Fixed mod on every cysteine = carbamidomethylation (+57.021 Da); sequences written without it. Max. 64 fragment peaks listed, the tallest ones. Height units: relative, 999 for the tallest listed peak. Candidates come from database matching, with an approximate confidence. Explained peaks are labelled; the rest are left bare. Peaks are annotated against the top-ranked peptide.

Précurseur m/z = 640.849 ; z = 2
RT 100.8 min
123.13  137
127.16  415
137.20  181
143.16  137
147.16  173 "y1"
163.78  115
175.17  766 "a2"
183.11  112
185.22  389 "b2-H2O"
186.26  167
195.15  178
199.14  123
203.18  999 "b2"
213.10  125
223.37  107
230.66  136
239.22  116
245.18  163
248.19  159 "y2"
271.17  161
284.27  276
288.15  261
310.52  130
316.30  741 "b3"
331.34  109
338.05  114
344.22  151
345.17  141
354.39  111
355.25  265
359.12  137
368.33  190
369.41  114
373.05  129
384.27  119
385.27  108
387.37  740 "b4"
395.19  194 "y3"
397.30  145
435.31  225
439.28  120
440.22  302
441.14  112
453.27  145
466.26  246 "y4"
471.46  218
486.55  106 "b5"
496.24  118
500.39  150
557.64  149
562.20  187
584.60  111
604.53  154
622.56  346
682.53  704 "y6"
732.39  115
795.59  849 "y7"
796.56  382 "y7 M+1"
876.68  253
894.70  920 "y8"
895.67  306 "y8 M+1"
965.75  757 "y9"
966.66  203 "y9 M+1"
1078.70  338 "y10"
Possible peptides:
  AMLAVLSEAFTK (99%)
PTMs: none
Formula: C58H97N13O17S
Matched intensity: 54%
Bond coverage: 9 of 11
Protein match: Glycine--tRNA ligase (glyQS, Q9RSR5)
Residues: 369-380
Species: Deinococcus radiodurans
Residues the ladder does not order: A1-M2, S7-E8

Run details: The proteins were cleaved with trypsin. Peptides were fragmented with HCD. Low-resolution MS/MS; allow 0.5 m/z on fragment masses.